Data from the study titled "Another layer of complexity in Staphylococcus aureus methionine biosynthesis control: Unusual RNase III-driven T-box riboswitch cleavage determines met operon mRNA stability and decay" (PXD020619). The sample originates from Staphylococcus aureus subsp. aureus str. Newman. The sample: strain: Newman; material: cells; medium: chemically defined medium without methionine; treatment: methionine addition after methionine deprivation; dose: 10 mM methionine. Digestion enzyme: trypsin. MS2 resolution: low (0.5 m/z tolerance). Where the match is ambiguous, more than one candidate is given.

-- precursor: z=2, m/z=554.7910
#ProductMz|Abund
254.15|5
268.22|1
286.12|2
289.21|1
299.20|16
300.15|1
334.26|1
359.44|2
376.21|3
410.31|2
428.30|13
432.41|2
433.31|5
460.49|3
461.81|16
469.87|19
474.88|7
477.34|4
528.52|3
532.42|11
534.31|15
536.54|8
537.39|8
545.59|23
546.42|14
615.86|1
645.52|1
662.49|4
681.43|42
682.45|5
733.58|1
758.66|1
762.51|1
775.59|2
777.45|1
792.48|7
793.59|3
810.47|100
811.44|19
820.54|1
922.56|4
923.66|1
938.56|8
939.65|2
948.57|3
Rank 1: [Carbamidomethyl]-IKEFGTSNR
Confidence in the match: high, 85%
Other possibilities: another sequence or form - very low, 15%
Error: +0.2 ppm
Bond coverage: 7 of 8
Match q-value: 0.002
Protein: Fructose-bisphosphate aldolase (fba, P67477)
Taxon: Staphylococcus aureus
Precursor neutral mass: 1107.567 Da
Order not fixed by the main ion series: N8-R9
Labelled peaks: [(810.47, "y7"), (681.43, "y6"), (469.87, "y8^2"), (811.44, "y7 13C"), (299.20, "b2"), (534.31, "y5"), (428.30, "b3"), (938.56, "y8"), (682.45, "y6 13C"), (477.34, "y4"), (376.21, "y3"), (410.31, "b3-H2O"), (939.65, "y8 13C"), (289.21, "y2")]